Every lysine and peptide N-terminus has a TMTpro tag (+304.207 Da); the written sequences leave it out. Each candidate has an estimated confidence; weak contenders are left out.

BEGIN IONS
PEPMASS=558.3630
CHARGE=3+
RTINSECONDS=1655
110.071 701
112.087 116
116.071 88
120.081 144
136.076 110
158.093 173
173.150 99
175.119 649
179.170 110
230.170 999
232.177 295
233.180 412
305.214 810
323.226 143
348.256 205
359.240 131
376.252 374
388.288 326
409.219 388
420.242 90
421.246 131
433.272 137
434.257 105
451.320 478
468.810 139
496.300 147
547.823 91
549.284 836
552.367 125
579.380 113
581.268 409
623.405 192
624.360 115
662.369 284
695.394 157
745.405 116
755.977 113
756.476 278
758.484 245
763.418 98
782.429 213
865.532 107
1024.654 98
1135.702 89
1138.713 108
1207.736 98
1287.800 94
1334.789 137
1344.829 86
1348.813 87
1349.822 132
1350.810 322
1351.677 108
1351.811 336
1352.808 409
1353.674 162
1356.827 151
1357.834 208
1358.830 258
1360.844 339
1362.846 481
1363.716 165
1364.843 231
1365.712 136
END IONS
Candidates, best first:
1. AKELATK (strong, 90%)
Chemical formula: C57[13C]21H136N12[15N]6O20
Theoretical neutral mass: 1672.0705 Da
Intensity explained: 16%
Cleavages seen: 5 of 6
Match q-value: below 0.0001
Protein match: Large ribosomal subunit protein eL8 (RPL7A, P62424)
Residues: 258-264
Species: Homo sapiens
Order taken from the database: E3-L4
Ions assigned: 305.214 = cleaved tag; 348.256 = a1; 376.252 = b1; 433.272 = y5++; 451.320 = y1; 552.367 = y2; 623.405 = y3; 865.532 = y5

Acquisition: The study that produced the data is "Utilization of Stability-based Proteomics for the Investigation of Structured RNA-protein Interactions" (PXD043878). The sample originates from Homo sapiens. Conditions of this sample: strain: LNCaP; material: nuclear lysate. Proteins were proteolysed with trypsin. Fragmentation: HCD; instrument: Orbitrap Exploris 480.